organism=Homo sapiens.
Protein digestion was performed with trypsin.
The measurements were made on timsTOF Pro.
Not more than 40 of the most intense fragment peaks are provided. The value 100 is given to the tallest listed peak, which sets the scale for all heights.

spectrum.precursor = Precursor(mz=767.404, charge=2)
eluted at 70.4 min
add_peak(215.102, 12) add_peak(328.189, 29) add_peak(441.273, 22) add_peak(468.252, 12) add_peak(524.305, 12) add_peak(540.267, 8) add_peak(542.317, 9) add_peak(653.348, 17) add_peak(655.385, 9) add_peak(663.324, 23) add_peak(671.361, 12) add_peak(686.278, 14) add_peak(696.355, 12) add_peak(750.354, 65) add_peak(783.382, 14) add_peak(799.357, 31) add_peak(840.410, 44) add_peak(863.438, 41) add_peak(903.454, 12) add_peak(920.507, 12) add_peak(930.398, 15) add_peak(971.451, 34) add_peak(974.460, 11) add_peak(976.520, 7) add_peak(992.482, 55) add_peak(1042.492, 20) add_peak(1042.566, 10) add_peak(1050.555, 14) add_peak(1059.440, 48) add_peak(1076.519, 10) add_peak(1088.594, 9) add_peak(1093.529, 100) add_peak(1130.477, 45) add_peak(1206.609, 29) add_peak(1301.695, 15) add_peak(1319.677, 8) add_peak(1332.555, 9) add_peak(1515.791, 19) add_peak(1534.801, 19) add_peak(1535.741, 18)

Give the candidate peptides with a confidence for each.
DVLLTELSNC[Propionamide]TVR
Match confidence: confident

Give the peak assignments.
663.32 -> y5; 750.35 -> y6; 863.44 -> y7; 992.48 -> y8; 1093.53 -> y9; 1206.61 -> y10; 215.10 -> b2; 328.19 -> b3; 441.27 -> b4; 542.32 -> b5; 671.36 -> b6; 1301.70 -> y11-H2O; 524.31 -> b5-H2O; 653.35 -> b6-H2O

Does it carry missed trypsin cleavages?
None.